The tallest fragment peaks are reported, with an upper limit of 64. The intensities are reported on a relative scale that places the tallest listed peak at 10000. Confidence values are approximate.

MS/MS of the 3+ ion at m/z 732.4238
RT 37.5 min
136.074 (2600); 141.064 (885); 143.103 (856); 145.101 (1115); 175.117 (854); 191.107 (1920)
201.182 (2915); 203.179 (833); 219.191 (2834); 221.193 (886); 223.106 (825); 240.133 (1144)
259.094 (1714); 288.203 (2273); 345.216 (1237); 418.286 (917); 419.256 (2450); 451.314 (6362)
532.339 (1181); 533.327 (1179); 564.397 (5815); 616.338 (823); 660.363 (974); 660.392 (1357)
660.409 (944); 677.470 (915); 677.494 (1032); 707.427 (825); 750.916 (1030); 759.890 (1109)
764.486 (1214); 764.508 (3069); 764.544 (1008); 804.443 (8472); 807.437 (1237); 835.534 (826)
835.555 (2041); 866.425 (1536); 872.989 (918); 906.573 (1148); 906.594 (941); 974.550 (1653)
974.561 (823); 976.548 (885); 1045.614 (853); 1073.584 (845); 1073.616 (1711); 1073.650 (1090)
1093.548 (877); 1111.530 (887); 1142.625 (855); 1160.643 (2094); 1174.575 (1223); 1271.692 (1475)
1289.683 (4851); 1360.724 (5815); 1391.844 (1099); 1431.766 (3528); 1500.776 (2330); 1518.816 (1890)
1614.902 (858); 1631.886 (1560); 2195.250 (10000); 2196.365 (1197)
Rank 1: (+304.21)-IRDN(+0.98)GLVSEAASLLK(+304.21)
Confidence in the match: confident, 99%
Runners-up: n/a
Elemental formula: C82[13C]14H167N25[15N]2O30
Theoretical neutral mass: 2194.2783 Da
Explained intensity: 51%
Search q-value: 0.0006
Source protein: 2-hydroxyacyl-CoA lyase (Ahy_B05g074426, A0A444YYV3)
Position in protein: 198-212
Protein's organism: Arachis hypogaea
Assigned peaks:
* 345.216 = b3^2
* 418.286 = y5^2
* 451.314 = y1
* 564.397 = y2
* 677.494 = y3
* 750.916 = b12-H2O^2
* 764.508 = y4
* 804.443 = b4
* 807.437 = b13-H2O^2
* 835.555 = y5
* 872.989 = b14^2
* 906.594 = y6
* 974.561 = b6
* 1073.616 = b7
* 1142.625 = b8-H2O
* 1160.643 = b8
* 1271.692 = b9-H2O
* 1289.683 = b9
* 1360.724 = b10
* 1391.844 = y11
* 1431.766 = b11
* 1500.776 = b12-H2O
* 1518.816 = b12
* 1631.886 = b13

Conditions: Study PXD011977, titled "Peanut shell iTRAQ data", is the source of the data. The sample analysed here came from Arachis hypogaea. Recorded for this sample: run type: fraction series; material: shell; extract: high-pH reversed-phase peptide fraction; itraq channels: mixed treatment conditions. The peptides result from digestion with trypsin. The measurements were made on TripleTOF 5600.